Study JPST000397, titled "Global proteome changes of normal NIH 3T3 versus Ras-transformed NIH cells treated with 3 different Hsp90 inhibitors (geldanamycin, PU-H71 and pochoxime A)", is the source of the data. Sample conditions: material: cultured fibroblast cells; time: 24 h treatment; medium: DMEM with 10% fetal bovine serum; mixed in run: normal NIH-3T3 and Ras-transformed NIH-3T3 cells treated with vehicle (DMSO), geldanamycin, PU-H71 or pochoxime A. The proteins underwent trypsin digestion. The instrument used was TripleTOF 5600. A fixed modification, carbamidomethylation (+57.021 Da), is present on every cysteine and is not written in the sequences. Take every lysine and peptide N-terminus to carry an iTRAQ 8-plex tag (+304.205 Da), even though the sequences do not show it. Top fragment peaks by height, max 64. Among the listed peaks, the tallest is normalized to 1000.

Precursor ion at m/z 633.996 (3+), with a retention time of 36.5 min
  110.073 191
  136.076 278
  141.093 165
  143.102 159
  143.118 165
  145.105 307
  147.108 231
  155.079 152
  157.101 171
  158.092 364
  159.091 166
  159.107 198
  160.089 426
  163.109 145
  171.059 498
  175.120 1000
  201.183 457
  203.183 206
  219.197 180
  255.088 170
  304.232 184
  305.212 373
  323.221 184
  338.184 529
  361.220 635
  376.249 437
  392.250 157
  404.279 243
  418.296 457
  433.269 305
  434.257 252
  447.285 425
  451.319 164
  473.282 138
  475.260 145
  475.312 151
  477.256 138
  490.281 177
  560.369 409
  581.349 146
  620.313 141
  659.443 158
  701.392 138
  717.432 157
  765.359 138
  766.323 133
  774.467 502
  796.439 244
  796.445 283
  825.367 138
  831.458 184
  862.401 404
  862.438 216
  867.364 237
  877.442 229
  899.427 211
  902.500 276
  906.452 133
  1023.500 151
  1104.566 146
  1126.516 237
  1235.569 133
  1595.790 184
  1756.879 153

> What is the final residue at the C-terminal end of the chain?
Arginine [R].

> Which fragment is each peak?
175.12 is y1; 338.18 is y2; 899.43 is y7; 433.27 is b1; 717.43 is b4; 831.46 is b5; 902.50 is b6; 158.09 is y1-NH3; 136.08 is immonium Y; 305.21 is cleaved tag

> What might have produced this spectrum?
QGLNNAVALDFDYR, almost certain, 99%